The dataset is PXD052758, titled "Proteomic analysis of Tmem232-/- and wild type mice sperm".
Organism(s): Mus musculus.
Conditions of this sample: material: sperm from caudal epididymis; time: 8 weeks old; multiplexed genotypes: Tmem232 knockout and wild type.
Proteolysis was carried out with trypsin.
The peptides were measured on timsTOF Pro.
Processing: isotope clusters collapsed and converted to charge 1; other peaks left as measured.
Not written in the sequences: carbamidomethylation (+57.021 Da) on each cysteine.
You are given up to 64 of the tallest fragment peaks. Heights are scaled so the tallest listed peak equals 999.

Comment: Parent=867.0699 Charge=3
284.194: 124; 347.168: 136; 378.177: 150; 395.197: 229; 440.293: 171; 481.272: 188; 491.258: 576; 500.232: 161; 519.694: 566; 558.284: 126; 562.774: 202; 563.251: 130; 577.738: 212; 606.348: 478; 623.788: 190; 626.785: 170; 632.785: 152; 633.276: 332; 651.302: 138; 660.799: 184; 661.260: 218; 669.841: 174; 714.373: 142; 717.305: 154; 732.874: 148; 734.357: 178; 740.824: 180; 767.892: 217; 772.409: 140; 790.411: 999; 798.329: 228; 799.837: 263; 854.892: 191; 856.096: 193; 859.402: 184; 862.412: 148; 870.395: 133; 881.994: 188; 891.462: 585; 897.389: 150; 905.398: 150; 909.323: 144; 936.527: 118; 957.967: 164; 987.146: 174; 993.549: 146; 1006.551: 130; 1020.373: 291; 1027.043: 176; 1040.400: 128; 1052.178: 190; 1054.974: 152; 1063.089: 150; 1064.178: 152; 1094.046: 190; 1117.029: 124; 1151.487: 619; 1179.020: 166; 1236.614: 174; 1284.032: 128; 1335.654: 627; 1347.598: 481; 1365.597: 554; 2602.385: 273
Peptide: N(deam)HCHVACSALITDDLTDAILCAK (prob. 98%)
Mods: deamidation on N1 | Chemical formula: C107H175N31O38S3 | Calculated monoisotopic mass: 2598.1876 Da | Precursor error: +0.1 ppm | Intensity explained: 45% | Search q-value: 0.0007 | Organism: Mus musculus | Neutral mass: 2598.188 Da | Order not fixed by the main ion series: N1-C3, H4-A9, D17-I19, C21-K23
Labelled peaks: 790.411: y7+, 1335.654: y12+, 1151.487: b10+, 891.462: y8+, 491.258: y4+, 519.694: b9++, 1365.597: b12+, 1347.598: b12-H2O+, 1020.373: b9-H2O+, 798.329: b14++, 623.788: b11-H2O++, 1094.046: y20++, 740.824: b13++, 632.785: b11++, 1054.974: b19++, 378.177: y3+, 905.398: b16++, 772.409: y7-H2O+